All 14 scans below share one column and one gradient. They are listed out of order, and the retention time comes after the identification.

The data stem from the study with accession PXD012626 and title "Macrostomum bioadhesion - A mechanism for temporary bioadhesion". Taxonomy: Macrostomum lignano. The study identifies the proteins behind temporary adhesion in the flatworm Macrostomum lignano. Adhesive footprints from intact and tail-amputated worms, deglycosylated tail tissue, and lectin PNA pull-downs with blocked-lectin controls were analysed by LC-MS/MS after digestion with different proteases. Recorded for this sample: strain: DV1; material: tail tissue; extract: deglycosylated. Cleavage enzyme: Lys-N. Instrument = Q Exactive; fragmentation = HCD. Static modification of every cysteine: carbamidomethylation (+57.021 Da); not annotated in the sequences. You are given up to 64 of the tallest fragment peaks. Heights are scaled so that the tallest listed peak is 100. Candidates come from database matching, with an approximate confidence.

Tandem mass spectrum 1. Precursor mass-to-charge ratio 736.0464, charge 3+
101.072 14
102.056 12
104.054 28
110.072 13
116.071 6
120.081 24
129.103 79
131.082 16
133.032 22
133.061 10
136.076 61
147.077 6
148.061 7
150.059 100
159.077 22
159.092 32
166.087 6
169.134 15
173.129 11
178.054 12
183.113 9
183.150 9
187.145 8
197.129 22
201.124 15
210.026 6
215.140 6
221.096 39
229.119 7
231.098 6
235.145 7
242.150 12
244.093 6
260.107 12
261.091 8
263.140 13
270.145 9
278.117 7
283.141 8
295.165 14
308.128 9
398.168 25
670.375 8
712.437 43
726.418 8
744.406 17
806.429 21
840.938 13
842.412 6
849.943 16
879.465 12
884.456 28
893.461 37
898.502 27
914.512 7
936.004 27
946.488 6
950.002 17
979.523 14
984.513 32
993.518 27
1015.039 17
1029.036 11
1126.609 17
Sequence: TIRLIDGEIDGRSGQSSLSAM 99%
Explained peaks: {"150.059": "y1", "221.096": "y2", "308.128": "y3", "215.140": "b2", "712.437": "b6", "898.502": "b8", "1126.609": "b10", "670.375": "b12++", "806.429": "b15++", "849.943": "b16++", "893.461": "b17++", "950.002": "b18++", "993.518": "b19++", "1029.036": "b20++", "197.129": "b2-H2O", "840.938": "b16-H2O++", "884.456": "b17-H2O++", "984.513": "b19-H2O++", "187.145": "a2", "131.082": "int(SA-CO)", "159.077": "int(SA)", "173.129": "int(SL-CO)", "183.113": "int(SL-H2O)", "201.124": "int(SL)", "229.119": "int(ID)", "101.072": "immonium Q", "102.056": "immonium E", "104.054": "immonium M"}
Eluted at 41.7 min

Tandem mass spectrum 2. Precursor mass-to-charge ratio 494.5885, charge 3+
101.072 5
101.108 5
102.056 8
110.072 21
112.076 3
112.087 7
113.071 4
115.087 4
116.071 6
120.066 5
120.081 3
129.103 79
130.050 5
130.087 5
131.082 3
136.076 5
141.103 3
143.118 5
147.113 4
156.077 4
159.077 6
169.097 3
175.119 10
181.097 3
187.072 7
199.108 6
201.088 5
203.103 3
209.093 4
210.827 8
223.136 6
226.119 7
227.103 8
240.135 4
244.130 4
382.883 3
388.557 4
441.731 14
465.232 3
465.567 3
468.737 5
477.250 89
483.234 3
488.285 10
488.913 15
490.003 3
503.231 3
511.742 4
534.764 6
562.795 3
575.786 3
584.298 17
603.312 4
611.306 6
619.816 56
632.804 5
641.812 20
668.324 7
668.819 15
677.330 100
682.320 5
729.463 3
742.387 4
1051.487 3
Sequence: KDAVDGHRDRIEA 99%
Explained peaks: {"488.285": "y4", "603.312": "y5", "477.250": "y8++", "534.764": "y9++", "584.298": "y10++", "619.816": "y11++", "677.330": "y12++", "244.130": "b2", "575.786": "b10++", "201.088": "y2-H2O", "742.387": "y6-NH3", "468.737": "y8-NH3++", "1051.487": "y9-NH3", "611.306": "y11-NH3++", "668.324": "y12-H2O++", "668.819": "y12-NH3++", "226.119": "b2-H2O", "227.103": "b2-NH3", "199.108": "b4-NH3++", "101.108": "a1", "488.913": "prec-NH3+++", "159.077": "int(DA-CO)", "187.072": "int(DA)", "102.056": "immonium E", "110.072": "immonium H", "112.087": "immonium R-NH3"}
Eluted at 16.0 min

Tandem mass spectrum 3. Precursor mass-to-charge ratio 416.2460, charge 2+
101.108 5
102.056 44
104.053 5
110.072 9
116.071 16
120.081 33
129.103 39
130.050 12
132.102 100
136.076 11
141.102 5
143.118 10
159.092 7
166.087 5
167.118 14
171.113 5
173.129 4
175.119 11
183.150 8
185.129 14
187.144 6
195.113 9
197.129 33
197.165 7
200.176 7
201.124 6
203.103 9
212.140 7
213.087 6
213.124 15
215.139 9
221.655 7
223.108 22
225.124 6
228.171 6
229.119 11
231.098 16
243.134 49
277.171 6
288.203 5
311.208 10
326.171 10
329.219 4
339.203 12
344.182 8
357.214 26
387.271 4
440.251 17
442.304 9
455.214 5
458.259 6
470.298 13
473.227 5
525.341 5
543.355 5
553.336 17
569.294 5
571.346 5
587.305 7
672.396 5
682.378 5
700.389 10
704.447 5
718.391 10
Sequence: KVEITEL 99%
Explained peaks: {"132.102": "y1", "228.171": "b2", "357.214": "b3", "470.298": "b4", "571.346": "b5", "700.389": "b6", "243.134": "y2-H2O", "344.182": "y3-H2O", "339.203": "b3-H2O", "553.336": "b5-H2O", "277.171": "b5-H2O++", "682.378": "b6-H2O", "101.108": "a1", "200.176": "a2", "329.219": "a3", "442.304": "a4", "543.355": "a5", "672.396": "a6", "473.227": "int(EITE)", "102.056": "immonium E"}
Eluted at 34.1 min

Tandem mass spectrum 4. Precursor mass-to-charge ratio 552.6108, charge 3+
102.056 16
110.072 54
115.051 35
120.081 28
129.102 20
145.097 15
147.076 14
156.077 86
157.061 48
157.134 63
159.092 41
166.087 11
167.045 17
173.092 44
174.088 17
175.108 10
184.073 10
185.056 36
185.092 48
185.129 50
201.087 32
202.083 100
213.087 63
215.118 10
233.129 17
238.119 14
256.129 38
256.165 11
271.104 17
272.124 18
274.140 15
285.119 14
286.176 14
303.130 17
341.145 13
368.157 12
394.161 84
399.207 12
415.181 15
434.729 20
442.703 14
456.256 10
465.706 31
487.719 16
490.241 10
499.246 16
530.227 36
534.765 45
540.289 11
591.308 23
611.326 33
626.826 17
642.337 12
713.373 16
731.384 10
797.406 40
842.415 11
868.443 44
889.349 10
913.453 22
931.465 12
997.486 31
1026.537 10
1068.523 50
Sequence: SNTTAIAEAWARLDH 99%
Explained peaks: {"156.077": "y1", "271.104": "y2", "540.289": "y4", "611.326": "y5", "797.406": "y6", "399.207": "y6++", "868.443": "y7", "434.729": "y7++", "997.486": "y8", "499.246": "y8++", "1068.523": "y9", "534.765": "y9++", "591.308": "y10++", "626.826": "y11++", "202.083": "b2", "303.130": "b3", "490.241": "y8-H2O++", "184.073": "b2-H2O", "185.056": "b2-NH3", "285.119": "b3-H2O", "174.088": "a2", "145.097": "int(TA-CO)", "157.134": "int(AI-CO)", "173.092": "int(TA)", "185.129": "int(AI)", "201.087": "int(AE)", "256.129": "int(TTA-H2O)", "256.165": "int(AIA)", "272.124": "int(AEA)", "274.140": "int(TTA)", "286.176": "int(TAI)", "456.256": "int(ARLD)", "102.056": "immonium E", "110.072": "immonium H", "159.092": "immonium W"}
Eluted at 45.6 min

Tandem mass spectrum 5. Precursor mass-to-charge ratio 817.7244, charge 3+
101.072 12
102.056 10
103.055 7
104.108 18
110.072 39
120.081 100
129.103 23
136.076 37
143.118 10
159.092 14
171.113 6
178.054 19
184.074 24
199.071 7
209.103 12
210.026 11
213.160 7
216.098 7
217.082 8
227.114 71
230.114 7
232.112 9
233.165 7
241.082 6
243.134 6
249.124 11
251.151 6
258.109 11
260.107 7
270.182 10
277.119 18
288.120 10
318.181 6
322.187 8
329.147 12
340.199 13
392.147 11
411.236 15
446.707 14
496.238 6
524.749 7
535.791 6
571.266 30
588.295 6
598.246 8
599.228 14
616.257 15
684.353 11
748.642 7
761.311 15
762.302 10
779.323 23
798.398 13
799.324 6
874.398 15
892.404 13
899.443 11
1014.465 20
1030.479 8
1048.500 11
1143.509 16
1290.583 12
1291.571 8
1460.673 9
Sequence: QEASEAYLVGLFEDTNLCAIHA 99%
Explained peaks: {"227.114": "y2", "340.199": "y3", "411.236": "y4", "571.266": "y5", "684.353": "y6", "798.398": "y7", "899.443": "y8", "1014.465": "y9", "1143.509": "y10", "1290.583": "y11", "1460.673": "y13", "258.109": "b2", "329.147": "b3", "616.257": "b6", "779.323": "b7", "892.404": "b8", "1048.500": "b10", "209.103": "y2-H2O", "322.187": "y3-H2O", "241.082": "b2-NH3", "598.246": "b6-H2O", "599.228": "b6-NH3", "761.311": "b7-H2O", "762.302": "b7-NH3", "874.398": "b8-H2O", "1030.479": "b10-H2O", "101.072": "a1", "230.114": "a2", "143.118": "int(GL-CO)", "171.113": "int(GL)", "199.071": "int(SE-H2O)", "213.160": "int(LV)", "216.098": "int(TN)", "217.082": "int(SE)", "249.124": "int(FE-CO)", "251.151": "int(IH)", "270.182": "int(LVG)", "277.119": "int(FE)", "288.120": "int(EAS)", "318.181": "int(GLF)", "392.147": "int(FED)", "102.056": "immonium E", "110.072": "immonium H", "120.081": "immonium F", "136.076": "immonium Y"}
Eluted at 62.6 min

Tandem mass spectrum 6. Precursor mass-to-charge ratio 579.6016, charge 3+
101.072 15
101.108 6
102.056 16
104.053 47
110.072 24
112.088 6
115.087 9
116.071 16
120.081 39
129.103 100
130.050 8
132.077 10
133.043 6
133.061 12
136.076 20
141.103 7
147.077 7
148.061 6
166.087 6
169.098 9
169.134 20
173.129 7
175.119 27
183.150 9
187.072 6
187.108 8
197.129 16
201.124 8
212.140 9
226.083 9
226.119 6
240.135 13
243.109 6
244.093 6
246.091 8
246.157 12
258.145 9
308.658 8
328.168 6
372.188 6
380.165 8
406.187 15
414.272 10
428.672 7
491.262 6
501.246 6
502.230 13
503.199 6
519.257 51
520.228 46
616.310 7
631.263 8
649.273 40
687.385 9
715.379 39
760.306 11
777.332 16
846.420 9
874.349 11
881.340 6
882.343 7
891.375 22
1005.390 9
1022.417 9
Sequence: KENFPVMNQENCAR 99%
Explained peaks: {"175.119": "y1", "246.157": "y2", "406.187": "y3", "520.228": "y4", "649.273": "y5", "777.332": "y6", "891.375": "y7", "1022.417": "y8", "258.145": "b2", "372.188": "b3", "519.257": "b4", "616.310": "b5", "308.658": "b5++", "715.379": "b6", "846.420": "b7", "631.263": "y5-H2O", "760.306": "y6-NH3", "380.165": "y6-H2O++", "874.349": "y7-NH3", "1005.390": "y8-NH3", "240.135": "b2-H2O", "501.246": "b4-H2O", "502.230": "b4-NH3", "101.108": "a1", "491.262": "a4", "687.385": "a6", "169.134": "int(PV-CO)", "197.129": "int(PV)", "226.083": "int(EN-H2O)", "243.109": "int(NQ)", "244.093": "int(EN)", "246.091": "int(MN)", "328.168": "int(PVM)", "101.072": "immonium Q", "102.056": "immonium E", "104.053": "immonium M", "112.088": "immonium R-NH3", "120.081": "immonium F", "133.043": "immonium C(cam)"}
Eluted at 27.0 min

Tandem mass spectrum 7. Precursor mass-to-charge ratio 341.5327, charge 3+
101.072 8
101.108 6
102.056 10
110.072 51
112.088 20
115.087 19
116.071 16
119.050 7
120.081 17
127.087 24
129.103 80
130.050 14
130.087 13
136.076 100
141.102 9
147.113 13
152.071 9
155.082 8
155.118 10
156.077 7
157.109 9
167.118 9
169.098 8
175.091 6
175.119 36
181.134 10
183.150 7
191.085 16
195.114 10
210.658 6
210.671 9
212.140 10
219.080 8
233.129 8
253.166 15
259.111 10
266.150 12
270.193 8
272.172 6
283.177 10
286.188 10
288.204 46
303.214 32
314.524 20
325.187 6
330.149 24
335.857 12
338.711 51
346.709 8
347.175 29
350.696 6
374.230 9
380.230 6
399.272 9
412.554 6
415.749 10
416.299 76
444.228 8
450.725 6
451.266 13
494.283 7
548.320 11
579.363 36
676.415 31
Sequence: KM[Oxidation]APYIRK 99%
Explained peaks: {"147.113": "y1", "303.214": "y2", "416.299": "y3", "579.363": "y4", "676.415": "y5", "338.711": "y5++", "374.230": "y6++", "347.175": "b3", "444.228": "b4", "129.103": "y1-H2O", "130.087": "y1-NH3", "286.188": "y2-NH3", "399.272": "y3-NH3", "212.140": "b2-CH4SO", "259.111": "b2-NH3", "283.177": "b3-CH4SO", "330.149": "b3-NH3", "380.230": "b4-CH4SO", "101.108": "a1", "335.857": "prec-NH3+++", "141.102": "int(AP-CO)", "169.098": "int(AP)", "191.085": "int(M[Oxidation]A-CO)", "219.080": "int(M[Oxidation]A)", "270.193": "int(IR)", "112.088": "immonium R-NH3", "136.076": "immonium Y"}
Eluted at 16.4 min

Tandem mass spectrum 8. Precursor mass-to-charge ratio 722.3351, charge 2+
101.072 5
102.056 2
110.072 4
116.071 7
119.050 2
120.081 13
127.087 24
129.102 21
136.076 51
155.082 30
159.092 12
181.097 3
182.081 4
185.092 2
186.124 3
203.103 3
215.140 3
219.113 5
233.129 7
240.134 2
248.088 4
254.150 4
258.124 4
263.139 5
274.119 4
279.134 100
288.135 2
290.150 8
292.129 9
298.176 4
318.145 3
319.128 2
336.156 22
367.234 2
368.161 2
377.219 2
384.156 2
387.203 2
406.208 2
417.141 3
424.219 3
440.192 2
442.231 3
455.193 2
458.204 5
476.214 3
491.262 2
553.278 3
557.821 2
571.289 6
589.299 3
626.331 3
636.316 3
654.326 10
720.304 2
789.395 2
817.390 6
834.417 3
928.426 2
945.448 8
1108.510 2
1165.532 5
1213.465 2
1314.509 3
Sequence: KGTFGYYQYGPY 99%
Explained peaks: {"182.081": "y1", "279.134": "y2", "336.156": "y3", "186.124": "b2", "491.262": "b5", "654.326": "b6", "817.390": "b7", "945.448": "b8", "1108.510": "b9", "1165.532": "b10", "318.145": "y3-H2O", "636.316": "b6-H2O", "928.426": "b8-NH3", "626.331": "a6", "789.395": "a7", "127.087": "int(GP-CO)", "155.082": "int(GP)", "292.129": "int(YQ)", "368.161": "int(FGY)", "384.156": "int(GYY)", "455.193": "int(YYQ)", "101.072": "immonium Q", "120.081": "immonium F", "136.076": "immonium Y"}
Eluted at 40.7 min

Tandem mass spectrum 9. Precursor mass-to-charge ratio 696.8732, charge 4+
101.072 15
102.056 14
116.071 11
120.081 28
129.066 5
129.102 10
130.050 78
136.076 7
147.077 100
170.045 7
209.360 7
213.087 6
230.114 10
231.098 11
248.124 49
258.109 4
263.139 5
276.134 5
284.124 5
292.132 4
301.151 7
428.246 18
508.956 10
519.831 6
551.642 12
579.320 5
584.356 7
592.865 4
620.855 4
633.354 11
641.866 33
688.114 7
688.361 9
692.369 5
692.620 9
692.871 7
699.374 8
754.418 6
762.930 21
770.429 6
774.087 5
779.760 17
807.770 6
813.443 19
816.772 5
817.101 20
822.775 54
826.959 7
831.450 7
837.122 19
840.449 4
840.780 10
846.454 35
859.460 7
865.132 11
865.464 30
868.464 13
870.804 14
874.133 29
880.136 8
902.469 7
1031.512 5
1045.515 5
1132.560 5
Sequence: TRRIRLIEEDLEQTEGRLQEATQ 99%
Explained peaks: {"147.077": "y1", "248.124": "y2", "902.469": "y8", "1031.512": "y9", "1132.560": "y10", "519.831": "b8++", "584.356": "b9++", "641.866": "b10++", "428.246": "b10+++", "762.930": "b12++", "508.956": "b12+++", "826.959": "b13++", "551.642": "b13+++", "699.374": "b17+++", "779.760": "b19+++", "822.775": "b20+++", "846.454": "b21+++", "880.136": "b22+++", "129.066": "y1-H2O", "130.050": "y1-NH3", "230.114": "y2-H2O", "231.098": "y2-NH3", "301.151": "y3-H2O", "633.354": "b10-NH3++", "754.418": "b12-NH3++", "692.369": "prec-H2O++++", "692.620": "prec-NH3++++", "258.109": "int(EQ)", "101.072": "immonium Q", "102.056": "immonium E", "692.871": "prec-NH3++++ M+1"}
Eluted at 42.3 min

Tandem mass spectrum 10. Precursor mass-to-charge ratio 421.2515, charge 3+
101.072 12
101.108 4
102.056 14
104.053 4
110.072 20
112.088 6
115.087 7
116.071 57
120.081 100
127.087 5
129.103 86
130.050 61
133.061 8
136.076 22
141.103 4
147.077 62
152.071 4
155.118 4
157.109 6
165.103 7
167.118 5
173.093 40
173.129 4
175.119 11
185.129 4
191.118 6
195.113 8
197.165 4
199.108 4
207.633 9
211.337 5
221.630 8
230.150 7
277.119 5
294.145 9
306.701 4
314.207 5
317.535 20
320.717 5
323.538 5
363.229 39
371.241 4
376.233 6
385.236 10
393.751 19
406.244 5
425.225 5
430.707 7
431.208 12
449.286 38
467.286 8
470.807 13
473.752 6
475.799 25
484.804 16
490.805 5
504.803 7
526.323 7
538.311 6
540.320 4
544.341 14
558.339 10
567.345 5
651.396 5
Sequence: RRELITKAFQ 99%
Explained peaks: {"147.077": "y1", "294.145": "y2", "157.109": "b2++", "221.630": "b3++", "385.236": "b6++", "449.286": "b7++", "484.804": "b8++", "558.339": "b9++", "130.050": "y1-NH3", "277.119": "y2-NH3", "425.225": "b3-NH3", "538.311": "b4-NH3", "651.396": "b5-NH3", "376.233": "b6-H2O++", "475.799": "b8-H2O++", "101.072": "immonium Q", "101.108": "immonium K", "102.056": "immonium E", "112.088": "immonium R-NH3", "120.081": "immonium F"}
Eluted at 24.5 min

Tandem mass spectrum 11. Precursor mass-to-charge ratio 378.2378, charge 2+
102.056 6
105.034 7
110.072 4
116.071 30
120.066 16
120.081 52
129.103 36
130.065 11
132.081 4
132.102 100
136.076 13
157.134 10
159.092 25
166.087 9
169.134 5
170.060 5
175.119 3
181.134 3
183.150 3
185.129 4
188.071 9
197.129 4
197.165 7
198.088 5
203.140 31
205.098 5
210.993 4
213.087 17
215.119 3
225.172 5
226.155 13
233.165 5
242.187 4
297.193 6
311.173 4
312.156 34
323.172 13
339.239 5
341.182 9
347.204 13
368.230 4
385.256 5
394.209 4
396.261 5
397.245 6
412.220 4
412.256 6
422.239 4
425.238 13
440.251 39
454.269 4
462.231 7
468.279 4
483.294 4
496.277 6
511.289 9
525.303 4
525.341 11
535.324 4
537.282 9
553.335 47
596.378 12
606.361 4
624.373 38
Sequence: KPDVLAL 99%
Explained peaks: {"132.102": "y1", "203.140": "y2", "226.155": "b2", "341.182": "b3", "440.251": "b4", "553.335": "b5", "624.373": "b6", "185.129": "y2-H2O", "323.172": "b3-H2O", "422.239": "b4-H2O", "535.324": "b5-H2O", "606.361": "b6-H2O", "412.256": "a4", "525.341": "a5", "596.378": "a6", "312.156": "int(PDV)", "425.238": "int(PDVL)", "496.277": "int(PDVLA)"}
Eluted at 36.4 min

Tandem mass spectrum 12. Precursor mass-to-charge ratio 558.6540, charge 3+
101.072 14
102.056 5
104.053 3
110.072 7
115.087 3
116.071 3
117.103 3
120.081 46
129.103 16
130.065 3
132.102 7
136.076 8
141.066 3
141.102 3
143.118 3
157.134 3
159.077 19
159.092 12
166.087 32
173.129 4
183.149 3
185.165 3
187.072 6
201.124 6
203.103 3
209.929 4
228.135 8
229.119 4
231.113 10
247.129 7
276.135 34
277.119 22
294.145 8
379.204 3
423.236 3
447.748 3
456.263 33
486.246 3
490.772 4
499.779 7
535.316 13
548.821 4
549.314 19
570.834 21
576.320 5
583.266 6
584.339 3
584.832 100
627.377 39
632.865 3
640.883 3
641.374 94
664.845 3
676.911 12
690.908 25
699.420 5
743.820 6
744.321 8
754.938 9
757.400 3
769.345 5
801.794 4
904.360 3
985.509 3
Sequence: KRVRNAADSVALVQF 99%
Explained peaks: {"166.087": "y1", "294.145": "y2", "456.263": "b8++", "499.779": "b9++", "549.314": "b10++", "584.832": "b11++", "641.374": "b12++", "690.908": "b13++", "754.938": "b14++", "276.135": "y2-H2O", "277.119": "y2-NH3", "447.748": "b8-NH3++", "490.772": "b9-H2O++", "576.320": "b11-NH3++", "632.865": "b12-NH3++", "159.077": "int(AD-CO)", "187.072": "int(AD)", "228.135": "int(VQ)", "101.072": "immonium Q", "120.081": "immonium F"}
Eluted at 34.6 min

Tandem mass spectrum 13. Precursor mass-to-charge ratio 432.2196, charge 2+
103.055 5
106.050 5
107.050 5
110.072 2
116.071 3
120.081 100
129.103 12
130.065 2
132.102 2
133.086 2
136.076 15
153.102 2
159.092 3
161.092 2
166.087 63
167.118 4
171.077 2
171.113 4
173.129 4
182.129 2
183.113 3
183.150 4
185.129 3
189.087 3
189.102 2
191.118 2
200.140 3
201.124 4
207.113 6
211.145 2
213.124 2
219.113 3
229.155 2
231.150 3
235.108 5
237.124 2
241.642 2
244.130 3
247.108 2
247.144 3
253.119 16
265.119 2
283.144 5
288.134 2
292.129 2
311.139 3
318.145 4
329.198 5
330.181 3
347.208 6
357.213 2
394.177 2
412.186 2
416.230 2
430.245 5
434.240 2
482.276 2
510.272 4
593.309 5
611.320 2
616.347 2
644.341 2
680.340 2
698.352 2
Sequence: KAFYTSF 99%
Explained peaks: {"166.087": "y1", "253.119": "y2", "200.140": "b2", "347.208": "b3", "510.272": "b4", "611.320": "b5", "698.352": "b6", "235.108": "y2-H2O", "182.129": "b2-H2O", "183.113": "b2-NH3", "329.198": "b3-H2O", "330.181": "b3-NH3", "593.309": "b5-H2O", "680.340": "b6-H2O", "482.276": "a4", "161.092": "int(TS-CO)", "171.077": "int(TS-H2O)", "189.087": "int(TS)", "191.118": "int(AF-CO)", "219.113": "int(AF)", "237.124": "int(YT-CO)", "247.108": "int(YT-H2O)", "265.119": "int(YT)", "283.144": "int(FY-CO)", "311.139": "int(FY)", "394.177": "int(FYT-H2O)", "412.186": "int(FYT)", "120.081": "immonium F", "136.076": "immonium Y"}
Eluted at 37.8 min

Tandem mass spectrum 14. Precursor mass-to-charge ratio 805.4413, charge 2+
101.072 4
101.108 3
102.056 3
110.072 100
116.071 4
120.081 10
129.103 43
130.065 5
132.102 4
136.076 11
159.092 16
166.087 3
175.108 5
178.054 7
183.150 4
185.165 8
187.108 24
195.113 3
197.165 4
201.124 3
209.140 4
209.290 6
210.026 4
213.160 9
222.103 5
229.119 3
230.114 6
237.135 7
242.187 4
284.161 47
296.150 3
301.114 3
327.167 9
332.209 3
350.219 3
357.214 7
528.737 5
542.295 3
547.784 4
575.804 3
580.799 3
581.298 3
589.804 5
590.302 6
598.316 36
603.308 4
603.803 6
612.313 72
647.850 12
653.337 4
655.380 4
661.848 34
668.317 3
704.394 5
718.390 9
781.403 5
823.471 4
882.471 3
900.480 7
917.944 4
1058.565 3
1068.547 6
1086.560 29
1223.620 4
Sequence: KLDGQLGSTWHVIVG 99%
Explained peaks: {"175.108": "y2", "242.187": "b2", "357.214": "b3", "542.295": "b5", "655.380": "b6", "900.480": "b9", "1086.560": "b10", "1223.620": "b11", "612.313": "b11++", "661.848": "b12++", "718.390": "b13++", "882.471": "b9-H2O", "1068.547": "b10-H2O", "603.308": "b11-H2O++", "603.803": "b11-NH3++", "653.337": "b12-NH3++", "101.108": "a1", "1058.565": "a10", "185.165": "int(VI-CO)", "201.124": "int(LD-CO)", "209.140": "int(HV-CO)", "213.160": "int(VI)", "229.119": "int(LD)", "237.135": "int(HV)", "301.114": "int(DGQ)", "350.219": "int(HVI)", "101.072": "immonium Q", "110.072": "immonium H", "159.092": "immonium W"}
Eluted at 43.8 min